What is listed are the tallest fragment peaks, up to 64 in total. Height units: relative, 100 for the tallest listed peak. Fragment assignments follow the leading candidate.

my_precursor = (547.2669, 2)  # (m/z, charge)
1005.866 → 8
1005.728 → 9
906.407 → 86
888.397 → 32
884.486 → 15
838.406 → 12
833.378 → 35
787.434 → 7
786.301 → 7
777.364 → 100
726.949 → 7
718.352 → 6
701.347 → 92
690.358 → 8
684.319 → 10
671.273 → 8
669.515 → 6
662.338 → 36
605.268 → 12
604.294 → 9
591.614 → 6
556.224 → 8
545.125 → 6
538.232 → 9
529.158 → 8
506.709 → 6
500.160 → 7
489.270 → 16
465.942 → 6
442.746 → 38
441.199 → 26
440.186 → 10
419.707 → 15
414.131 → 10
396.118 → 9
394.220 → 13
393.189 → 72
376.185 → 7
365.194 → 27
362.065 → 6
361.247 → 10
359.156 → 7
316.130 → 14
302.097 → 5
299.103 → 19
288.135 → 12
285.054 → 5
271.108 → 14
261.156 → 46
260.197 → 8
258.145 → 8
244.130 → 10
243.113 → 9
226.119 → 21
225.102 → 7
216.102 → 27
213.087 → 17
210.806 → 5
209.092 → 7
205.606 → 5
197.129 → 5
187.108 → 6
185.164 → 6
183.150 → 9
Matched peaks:
m/z 244.130: y(2)-NH3
m/z 261.156: y(2)
m/z 359.156: y(3)-NH3
m/z 365.194: a(3)
m/z 376.185: y(3)
m/z 393.189: b(3)
m/z 419.707: y(7)^2
m/z 441.199: PDID internal
m/z 489.270: y(4)
m/z 604.294: y(5)
m/z 605.268: b(5)
m/z 684.319: y(6)-NH3
m/z 690.358: a(6)
m/z 701.347: y(6)
m/z 718.352: b(6)
m/z 833.378: b(7)
m/z 838.406: y(7)
ID: [Formyl]-NLHPDIDNK [85%]; alternatively other [15%]
PTMs: formylation on the N-terminus
Precursor error: -0.7 ppm
Bond coverage: 6 of 8
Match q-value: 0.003
Source protein: Polyadenylate-binding protein, cytoplasmic and nuclear (PAB1, P04147)
Protein positions: 132-140
Protein's organism: Saccharomyces cerevisiae

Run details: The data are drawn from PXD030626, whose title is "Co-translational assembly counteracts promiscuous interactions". In terms of species, the sample is from Saccharomyces cerevisiae. Strep-Tactin affinity pull-down eluates reduced (TCEP), alkylated (IAA), S-trap tryptic digestion, OASIS desalting; nano-LC C18 (50 cm) 90 min gradient, data-dependent HCD on Orbitrap Fusion Lumos. Sample details: material: affinity pull-down eluate. Protease for the digest: trypsin. Acquired on Orbitrap Fusion Lumos. Where isotope peaks gave a fragment's charge, it was converted to its singly charged m/z.